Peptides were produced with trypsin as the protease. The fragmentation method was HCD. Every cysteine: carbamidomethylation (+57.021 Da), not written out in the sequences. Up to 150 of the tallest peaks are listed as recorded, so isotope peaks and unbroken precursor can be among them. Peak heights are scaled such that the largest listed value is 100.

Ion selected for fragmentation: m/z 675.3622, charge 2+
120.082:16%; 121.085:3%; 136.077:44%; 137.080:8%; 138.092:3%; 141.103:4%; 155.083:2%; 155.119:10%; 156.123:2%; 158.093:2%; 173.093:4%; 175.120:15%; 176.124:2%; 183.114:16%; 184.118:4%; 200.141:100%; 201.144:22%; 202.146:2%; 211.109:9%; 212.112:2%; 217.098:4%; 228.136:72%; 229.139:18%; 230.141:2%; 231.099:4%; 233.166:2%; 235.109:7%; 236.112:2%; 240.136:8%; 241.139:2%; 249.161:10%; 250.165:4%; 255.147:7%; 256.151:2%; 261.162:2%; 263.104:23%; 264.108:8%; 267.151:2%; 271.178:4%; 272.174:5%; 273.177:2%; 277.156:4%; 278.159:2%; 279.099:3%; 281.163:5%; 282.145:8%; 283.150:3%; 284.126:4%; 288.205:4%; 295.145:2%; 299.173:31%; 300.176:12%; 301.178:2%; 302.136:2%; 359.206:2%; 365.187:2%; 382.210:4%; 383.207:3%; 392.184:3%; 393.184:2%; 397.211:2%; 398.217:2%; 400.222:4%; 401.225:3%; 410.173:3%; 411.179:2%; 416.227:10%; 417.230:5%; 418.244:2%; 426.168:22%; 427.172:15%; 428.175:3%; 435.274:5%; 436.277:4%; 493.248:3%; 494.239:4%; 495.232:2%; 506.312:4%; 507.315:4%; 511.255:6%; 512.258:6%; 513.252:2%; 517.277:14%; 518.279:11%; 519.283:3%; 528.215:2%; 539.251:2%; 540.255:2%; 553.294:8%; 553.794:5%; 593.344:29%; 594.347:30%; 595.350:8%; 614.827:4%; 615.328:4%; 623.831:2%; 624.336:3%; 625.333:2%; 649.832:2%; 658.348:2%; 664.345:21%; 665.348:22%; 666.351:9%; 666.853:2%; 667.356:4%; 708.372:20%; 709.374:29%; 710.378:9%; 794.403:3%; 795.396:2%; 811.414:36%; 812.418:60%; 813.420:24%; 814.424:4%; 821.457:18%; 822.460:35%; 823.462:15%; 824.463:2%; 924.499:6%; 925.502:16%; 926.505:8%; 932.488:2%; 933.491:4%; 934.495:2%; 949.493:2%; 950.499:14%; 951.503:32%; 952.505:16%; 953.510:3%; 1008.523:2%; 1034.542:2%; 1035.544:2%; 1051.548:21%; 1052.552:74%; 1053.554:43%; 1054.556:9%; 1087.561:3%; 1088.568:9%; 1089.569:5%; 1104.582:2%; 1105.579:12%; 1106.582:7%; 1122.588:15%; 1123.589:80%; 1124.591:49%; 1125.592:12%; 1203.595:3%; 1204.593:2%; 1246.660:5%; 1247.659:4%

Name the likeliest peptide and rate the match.
#1 NLATQ[Deamidated]LDSAFIR: near certain

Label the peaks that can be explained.
175.120 y1 | 288.205 y2 | 435.274 y3 | 506.312 y4 | 593.344 y5 | 708.372 y6 | 821.457 y7 | 950.499 y8 | 1051.548 y9 | 1122.588 y10 | 228.136 b2 | 299.173 b3 | 400.222 b4 | 158.093 y1-17 | 418.244 y3-17 | 932.488 y8-18 | 517.277 y9-18^2+ | 1104.582 y10-18 | 211.109 b2-17 | 281.163 b3-18 | 282.145 b3-17 | 382.210 b4-18 | 511.255 b5-18 | 624.336 b6-18 | 200.141 a2 | 271.178 a3 | 284.126 int ATQ[Deamidated]-18 | 302.136 int ATQ[Deamidated] | 120.082 immonium F | 121.085 immonium F 13C | 176.124 y1 13C | 201.144 a2 13C | 202.146 a2 13C2 | 212.112 b2-17 13C | 229.139 b2 13C | 230.141 b2 13C2 | 283.150 b3-17 13C | 300.176 b3 13C | 301.178 b3 13C2 | 625.333 b6-18 13C
Probable second peptide in the scan: FDYIFFTGSPR, 2+, precursor 675.34. Ions: 263.104 b2 | 272.174 y2 | 359.206 y3 | 416.227 y4 | 426.168 b3 | 539.251 b4 | 664.345 y6 | 811.414 y7 | 924.499 y8 | 1087.561 y9